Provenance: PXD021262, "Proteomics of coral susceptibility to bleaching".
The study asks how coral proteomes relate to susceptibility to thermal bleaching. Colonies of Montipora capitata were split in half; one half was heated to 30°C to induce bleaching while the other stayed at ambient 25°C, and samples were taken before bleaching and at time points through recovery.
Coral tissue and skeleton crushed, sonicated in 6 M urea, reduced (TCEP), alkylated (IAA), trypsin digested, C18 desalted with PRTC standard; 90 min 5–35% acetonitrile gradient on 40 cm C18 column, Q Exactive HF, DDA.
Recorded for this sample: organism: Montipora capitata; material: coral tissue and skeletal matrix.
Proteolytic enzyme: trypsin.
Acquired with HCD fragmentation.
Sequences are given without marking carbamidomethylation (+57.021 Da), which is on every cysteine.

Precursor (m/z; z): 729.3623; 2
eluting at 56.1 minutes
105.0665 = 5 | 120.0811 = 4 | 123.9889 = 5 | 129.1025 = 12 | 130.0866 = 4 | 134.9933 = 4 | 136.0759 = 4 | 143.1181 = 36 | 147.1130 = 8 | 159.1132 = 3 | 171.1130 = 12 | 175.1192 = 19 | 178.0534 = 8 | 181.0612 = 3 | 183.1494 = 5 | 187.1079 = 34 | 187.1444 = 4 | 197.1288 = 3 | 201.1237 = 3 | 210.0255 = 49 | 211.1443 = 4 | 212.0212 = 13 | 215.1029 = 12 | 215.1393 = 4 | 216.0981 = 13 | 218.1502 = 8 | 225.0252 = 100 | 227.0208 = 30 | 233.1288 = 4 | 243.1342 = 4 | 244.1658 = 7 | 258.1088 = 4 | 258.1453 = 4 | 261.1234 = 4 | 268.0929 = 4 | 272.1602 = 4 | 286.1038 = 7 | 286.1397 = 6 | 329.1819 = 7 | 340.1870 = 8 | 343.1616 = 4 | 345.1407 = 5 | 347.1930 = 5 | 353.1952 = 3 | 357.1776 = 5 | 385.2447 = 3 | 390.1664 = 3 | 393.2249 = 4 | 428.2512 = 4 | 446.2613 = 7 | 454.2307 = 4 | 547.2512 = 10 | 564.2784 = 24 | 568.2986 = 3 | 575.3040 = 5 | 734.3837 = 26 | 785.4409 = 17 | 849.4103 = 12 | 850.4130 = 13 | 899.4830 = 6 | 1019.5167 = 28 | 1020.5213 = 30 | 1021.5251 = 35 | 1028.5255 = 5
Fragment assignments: y1 +K = 147.1130; y2 +A = 218.1502; y3 +E = 347.1930; y4 +V = 446.2613; y5 +E = 575.3040; y7 +PI = 785.4409; y7^2+ = 393.2249; y8 +N = 899.4830; y9 +E = 1028.5255; b2 +DV = 215.1029; y1-18 = 129.1025; y1-17 = 130.0866; y2-17 = 201.1237; y3-18 = 329.1819; y4-18 = 428.2512; a2 = 187.1079
First choice: DVSQENPIEVEAK - firm
Modified residues: none
Chemical formula: C61H100N16O25
Monoisotopic mass: 1456.7046 Da
Precursor mass error: +3.8 ppm
Explained intensity: 19%
Backbone bonds with an ion: 9 of 12
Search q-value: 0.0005
Order not fixed by the main ion series: D1-V2, S3-Q4, P7-I8